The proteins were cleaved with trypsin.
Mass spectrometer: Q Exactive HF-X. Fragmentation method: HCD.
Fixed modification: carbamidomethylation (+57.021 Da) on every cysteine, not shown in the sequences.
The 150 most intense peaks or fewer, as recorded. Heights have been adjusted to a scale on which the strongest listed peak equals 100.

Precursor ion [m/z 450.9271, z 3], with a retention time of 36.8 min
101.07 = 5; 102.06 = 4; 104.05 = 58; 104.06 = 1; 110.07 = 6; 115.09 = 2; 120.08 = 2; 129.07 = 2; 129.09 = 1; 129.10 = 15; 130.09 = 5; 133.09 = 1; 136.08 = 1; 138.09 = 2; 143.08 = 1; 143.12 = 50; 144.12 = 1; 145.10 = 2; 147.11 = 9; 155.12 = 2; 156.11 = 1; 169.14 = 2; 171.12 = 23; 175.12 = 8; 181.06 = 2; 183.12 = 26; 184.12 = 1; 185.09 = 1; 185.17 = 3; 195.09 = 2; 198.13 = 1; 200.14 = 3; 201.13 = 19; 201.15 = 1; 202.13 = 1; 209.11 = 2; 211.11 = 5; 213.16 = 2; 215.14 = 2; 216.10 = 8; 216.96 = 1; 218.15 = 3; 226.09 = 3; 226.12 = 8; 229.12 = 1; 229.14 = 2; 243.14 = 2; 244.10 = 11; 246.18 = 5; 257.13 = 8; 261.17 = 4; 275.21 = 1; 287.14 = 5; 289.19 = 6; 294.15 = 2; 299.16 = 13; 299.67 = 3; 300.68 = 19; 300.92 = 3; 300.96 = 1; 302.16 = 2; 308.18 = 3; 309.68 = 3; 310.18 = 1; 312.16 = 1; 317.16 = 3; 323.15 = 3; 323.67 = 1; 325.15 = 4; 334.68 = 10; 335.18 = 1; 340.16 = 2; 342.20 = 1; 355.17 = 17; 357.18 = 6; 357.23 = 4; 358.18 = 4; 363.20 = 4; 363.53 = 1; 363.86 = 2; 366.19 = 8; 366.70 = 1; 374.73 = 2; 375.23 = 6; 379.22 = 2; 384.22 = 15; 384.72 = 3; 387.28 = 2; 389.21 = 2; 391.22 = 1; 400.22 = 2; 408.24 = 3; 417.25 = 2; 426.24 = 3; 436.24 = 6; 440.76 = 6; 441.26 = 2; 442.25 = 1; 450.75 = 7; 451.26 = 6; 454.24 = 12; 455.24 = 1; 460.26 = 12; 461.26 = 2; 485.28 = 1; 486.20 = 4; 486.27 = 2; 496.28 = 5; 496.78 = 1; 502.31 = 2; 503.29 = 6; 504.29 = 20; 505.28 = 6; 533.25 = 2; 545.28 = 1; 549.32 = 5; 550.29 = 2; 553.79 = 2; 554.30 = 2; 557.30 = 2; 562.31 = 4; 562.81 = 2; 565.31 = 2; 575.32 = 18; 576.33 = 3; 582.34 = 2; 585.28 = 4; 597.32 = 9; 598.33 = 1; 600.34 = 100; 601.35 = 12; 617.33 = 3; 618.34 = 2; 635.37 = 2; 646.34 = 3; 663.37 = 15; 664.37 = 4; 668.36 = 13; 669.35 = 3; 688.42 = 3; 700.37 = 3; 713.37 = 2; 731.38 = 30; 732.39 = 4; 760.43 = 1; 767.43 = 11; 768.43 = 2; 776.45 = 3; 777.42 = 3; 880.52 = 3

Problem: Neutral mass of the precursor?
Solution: 1349.759 Da, where the mass equals 3 times (m/z − 1.00728).

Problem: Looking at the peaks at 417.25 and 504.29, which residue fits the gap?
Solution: The difference is 87.04, which corresponds to serine (S), residue mass 87.03.

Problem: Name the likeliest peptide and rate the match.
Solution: GAGHIINIASQAAK
Estimated probability: 0.99

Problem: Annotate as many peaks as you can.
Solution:
147.11,y1
218.15,y2
289.19,y3
145.10,y3^2
417.25,y4
504.29,y5
575.32,y6
688.42,y7
129.07,b2
323.15,b4
436.24,b5
549.32,b6
663.37,b7
776.45,b8
129.10,y1-H2O
130.09,y1-NH3
200.14,y2-H2O
201.13,y2-NH3
400.22,y4-NH3
646.34,b7-NH3
323.67,b7-NH3^2
101.07,a2
635.37,a7
110.07,imm(H)
202.13,y2-NH3 isotope
505.28,y5 isotope
576.33,y6 isotope
664.37,b7 isotope
Apparently also in the isolation window: EVNEIVAHGIDR, 3+, precursor 451.24. Ions: y1 175.12, b2 229.12, y4 460.26, y5 597.32, y6 668.36, y7 767.43, y8 880.52